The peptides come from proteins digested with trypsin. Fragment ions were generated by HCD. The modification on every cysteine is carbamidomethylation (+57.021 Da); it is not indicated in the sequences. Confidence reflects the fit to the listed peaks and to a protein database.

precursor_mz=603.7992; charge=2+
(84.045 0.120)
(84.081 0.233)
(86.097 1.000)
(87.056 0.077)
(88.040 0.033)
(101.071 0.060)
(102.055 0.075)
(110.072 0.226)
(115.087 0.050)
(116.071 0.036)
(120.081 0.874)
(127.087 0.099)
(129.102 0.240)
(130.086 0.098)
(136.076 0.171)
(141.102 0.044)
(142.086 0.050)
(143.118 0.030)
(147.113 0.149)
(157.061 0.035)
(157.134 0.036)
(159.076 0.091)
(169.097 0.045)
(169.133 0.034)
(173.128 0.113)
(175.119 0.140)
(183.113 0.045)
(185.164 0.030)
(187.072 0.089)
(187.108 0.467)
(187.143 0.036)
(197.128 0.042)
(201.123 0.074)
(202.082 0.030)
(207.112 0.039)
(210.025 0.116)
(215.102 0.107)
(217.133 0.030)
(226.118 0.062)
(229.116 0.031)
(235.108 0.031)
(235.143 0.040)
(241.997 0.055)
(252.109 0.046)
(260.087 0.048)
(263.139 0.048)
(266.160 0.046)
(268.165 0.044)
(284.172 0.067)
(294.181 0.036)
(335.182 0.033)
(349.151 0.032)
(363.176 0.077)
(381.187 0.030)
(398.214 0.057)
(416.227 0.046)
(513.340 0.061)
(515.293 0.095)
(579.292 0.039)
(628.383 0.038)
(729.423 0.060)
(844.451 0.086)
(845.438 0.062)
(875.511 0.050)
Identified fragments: 84.081 -> K-NH3 immonium; 87.056 -> N immonium; 88.040 -> a1; 110.072 -> H immonium; 120.081 -> F immonium; 129.102 -> y1-H2O; 130.086 -> y1-NH3; 147.113 -> y1; 187.108 -> a2; 215.102 -> b2; 266.160 -> y2-H2O; 284.172 -> y2; 349.151 -> FSN internal; 381.187 -> y3-NH3; 398.214 -> y3
Suggested sequence: DVFSNFVNHK
Match confidence: firm, 99%
Formula: C55H79N15O16
Calculated monoisotopic mass: 1205.5829 Da
Mass error: +0.8 ppm
Explained intensity: 42%
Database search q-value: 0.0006
Measured neutral mass: 1205.584 Da
Order taken from the database: D1-V2, F3-V7